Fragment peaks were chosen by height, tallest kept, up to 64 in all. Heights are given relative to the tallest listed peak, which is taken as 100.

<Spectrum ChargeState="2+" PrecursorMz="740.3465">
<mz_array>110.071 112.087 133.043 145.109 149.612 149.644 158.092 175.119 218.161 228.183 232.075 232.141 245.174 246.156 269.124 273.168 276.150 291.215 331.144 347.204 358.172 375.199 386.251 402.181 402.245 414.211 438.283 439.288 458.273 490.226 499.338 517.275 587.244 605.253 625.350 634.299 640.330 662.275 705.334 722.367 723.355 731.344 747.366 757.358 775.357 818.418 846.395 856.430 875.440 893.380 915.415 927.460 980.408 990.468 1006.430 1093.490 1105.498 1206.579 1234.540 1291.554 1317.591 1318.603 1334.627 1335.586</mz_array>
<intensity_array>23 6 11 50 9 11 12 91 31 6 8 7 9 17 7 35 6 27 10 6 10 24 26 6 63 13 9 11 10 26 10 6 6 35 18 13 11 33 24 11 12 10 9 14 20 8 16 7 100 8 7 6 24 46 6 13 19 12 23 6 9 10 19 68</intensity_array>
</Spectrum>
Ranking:
1) (+144.10)-TEDDGIAC(+57.02)VAER | confident
Modified residues: an iTRAQ 4-plex tag on the N-terminus and carbamidomethylation on C8 | Chemical formula: C56[13C]3H98N17[15N]O24S | Precursor mass error: -0.6 ppm | Explained intensity: 55% | Cleavages seen: 10 of 11 | Source protein: Ciliary microtubule inner protein 6 (Cimip6, Q5SPV6) | Observed mass: 1478.678 Da | Residues whose order the peaks leave open: A10-E11
Assignments:
875.440: y8+
175.119: y1+
145.109: cleaved tag
990.468: y9+
605.253: b4+
662.275: b5+
218.161: a1+
490.226: b3+
705.334: y6+
375.199: b2+
1234.540: y11+
775.357: b6+
1105.498: b9+
246.156: b1+
846.395: b7+
634.299: y5+
158.092: y1-NH3+
133.043: immonium C(cam)
731.344: prec-H2O++
331.144: internal AC(+57.02)V
358.172: y3-NH3+
747.366: a6+
232.075: internal AC(+57.02)
818.418: y7+
112.087: immonium R-NH3
402.181: internal GIAC(+57.02)
347.204: a2+
1006.430: b8+
587.244: b4-H2O+

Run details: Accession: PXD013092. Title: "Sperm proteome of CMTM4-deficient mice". Taxon: Mus musculus. Sample conditions: material: sperm; itraq mix: Cmtm4 knockout and wild type. Protease for the digest: trypsin. The data come from Q Exactive.